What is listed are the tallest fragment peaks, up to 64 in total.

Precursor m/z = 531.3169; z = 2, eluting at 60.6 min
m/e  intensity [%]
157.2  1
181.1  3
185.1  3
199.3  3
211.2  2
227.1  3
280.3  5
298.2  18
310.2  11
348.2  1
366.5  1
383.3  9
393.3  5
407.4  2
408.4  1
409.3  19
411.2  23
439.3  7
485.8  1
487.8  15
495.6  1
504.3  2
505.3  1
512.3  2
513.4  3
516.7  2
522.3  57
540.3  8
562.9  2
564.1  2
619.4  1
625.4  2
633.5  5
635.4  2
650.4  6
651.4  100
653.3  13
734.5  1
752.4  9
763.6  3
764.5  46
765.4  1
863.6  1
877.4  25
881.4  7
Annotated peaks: 181.1 y1; 310.2 y2; 409.3 y3; 651.4 y5; 764.5 y6; 877.4 y7; 439.3 y7²⁺; 487.8 y8²⁺; 185.1 b2; 298.2 b3; 411.2 b4; 540.3 b5; 653.3 b6; 752.4 b7; 881.4 b8; 504.3 y4-H2O; 633.5 y5-H2O; 280.3 b3-H2O; 393.3 b4-H2O; 765.4 y6 isotope
Candidate sequences:
1. SPLLEIVER(+6.02) 99%
PTMs: a heavy SILAC label on R9
Formula: C41[13C]6H82N12O15
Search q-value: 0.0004
From protein: Twinfilin-1 (Twf1, Q91YR1)
Measured neutral mass: 1060.619 Da
Residues the ladder does not order: none

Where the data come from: Species of origin: Mus musculus. Sample details: strain: TtT/GF; material: cultured cells; silac mix: vehicle (light) and TGFβ (heavy); fraction: fraction 4. Peptides were generated by digestion with trypsin. Instrument of acquisition: LTQ Orbitrap. Expect fragment mass errors of up to 0.5 m/z.